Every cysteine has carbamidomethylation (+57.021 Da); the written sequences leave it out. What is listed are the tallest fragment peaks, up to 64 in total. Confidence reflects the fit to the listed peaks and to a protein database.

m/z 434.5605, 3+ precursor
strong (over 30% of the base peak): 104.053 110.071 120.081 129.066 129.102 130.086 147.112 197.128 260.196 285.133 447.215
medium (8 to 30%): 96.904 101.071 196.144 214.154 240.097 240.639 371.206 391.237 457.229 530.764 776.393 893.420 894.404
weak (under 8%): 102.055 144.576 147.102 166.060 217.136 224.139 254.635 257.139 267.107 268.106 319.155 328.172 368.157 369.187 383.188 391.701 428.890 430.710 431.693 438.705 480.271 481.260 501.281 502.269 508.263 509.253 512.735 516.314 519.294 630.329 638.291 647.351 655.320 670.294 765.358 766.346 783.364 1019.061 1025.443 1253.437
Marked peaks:
a1: 101.071
imm E: 102.055
imm M: 104.053
imm H: 110.071
imm F: 120.081
y1-18: 129.102
y1-17: 130.086
y1: 147.112
a2: 214.154
b2-18: 224.139
b4-18^2: 254.635
int. FH-28: 257.139
y2: 260.196
int. HE: 267.107
int. FH: 285.133
b5-18^2: 319.155
b3-18: 371.206
b6-18^2: 383.188
y3: 391.237
b7-18^2: 447.215
y7^2: 457.229
y4-18: 501.281
y4-17: 502.269
b4-18: 508.263
b4-17: 509.253
b8-18^2: 512.735
y4: 519.294
y8^2: 530.764
y5-17: 630.329
b5-17: 638.291
y5: 647.351
b5: 655.320
b6-18: 765.358
b6-17: 766.346
y6: 776.393
b7-18: 893.420
b7-17: 894.404
b8-17: 1025.443
Top hit: QIFHEQQMLK - confident, 99%
Mods: none; Formula: C58H92N16O16S; Monoisotopic mass: 1300.6598 Da; Error: -0.1 ppm; Intensity explained: 71%; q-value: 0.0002; From protein: Phycobilisome rod-core linker polypeptide CpcG (NIES30_02950, A0A1U7JB82); Protein positions: 57-66; Order not fixed by the main ion series: Q1-I2

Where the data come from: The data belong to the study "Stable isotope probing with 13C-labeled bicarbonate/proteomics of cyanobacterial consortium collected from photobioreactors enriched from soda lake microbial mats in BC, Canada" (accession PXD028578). Taxonomy: Phormidium sp. OSCR. Experimental condition: material: cell pellet; treatment: 13C-bicarbonate (2% 13C); setting: stirred photobioreactor, 16:8 h light:dark. Proteolytic enzyme: trypsin. Which instrument and fragmentation? Q Exactive and HCD.